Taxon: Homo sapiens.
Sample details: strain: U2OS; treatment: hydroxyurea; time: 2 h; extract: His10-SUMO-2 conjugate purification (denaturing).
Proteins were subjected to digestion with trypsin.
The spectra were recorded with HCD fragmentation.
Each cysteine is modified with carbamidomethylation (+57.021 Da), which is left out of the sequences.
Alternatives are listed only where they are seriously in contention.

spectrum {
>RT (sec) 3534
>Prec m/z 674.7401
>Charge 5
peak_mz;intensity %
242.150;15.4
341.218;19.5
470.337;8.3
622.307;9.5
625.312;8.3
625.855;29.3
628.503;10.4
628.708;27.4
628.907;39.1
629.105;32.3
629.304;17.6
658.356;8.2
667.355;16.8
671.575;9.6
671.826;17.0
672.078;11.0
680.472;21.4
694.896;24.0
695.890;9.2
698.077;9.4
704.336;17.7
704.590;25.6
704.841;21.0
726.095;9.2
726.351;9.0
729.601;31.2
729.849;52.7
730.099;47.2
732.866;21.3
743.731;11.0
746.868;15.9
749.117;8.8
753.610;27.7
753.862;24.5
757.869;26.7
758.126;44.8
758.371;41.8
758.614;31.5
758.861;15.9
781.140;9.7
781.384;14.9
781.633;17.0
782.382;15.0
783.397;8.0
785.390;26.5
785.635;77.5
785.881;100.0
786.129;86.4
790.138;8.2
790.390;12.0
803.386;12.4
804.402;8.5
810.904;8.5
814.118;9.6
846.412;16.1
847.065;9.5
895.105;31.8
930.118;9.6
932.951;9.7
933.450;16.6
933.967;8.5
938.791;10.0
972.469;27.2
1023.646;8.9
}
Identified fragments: b3 at 341.218, y14^3 at 622.307, y11^2 at 746.868, y18^3 at 803.386, y12^2 at 810.904, y20^3 at 895.105, y14^2 at 932.951, y14^2 isotope at 933.450, y21^3 at 938.791, y22^3 at 972.469
Proposed peptide: VLQLTMFQHRYSPFQCHICQRSFTRK with an M+1 precursor
Certainty: 75%
Competing matches: VLQLTMFQHRYSPFQ(deam)CHICQRSFTRK (confidence 5%); VLQLTMFQ(deam)HRYSPFQCHICQRSFTRK (confidence 5%)
Species: Homo sapiens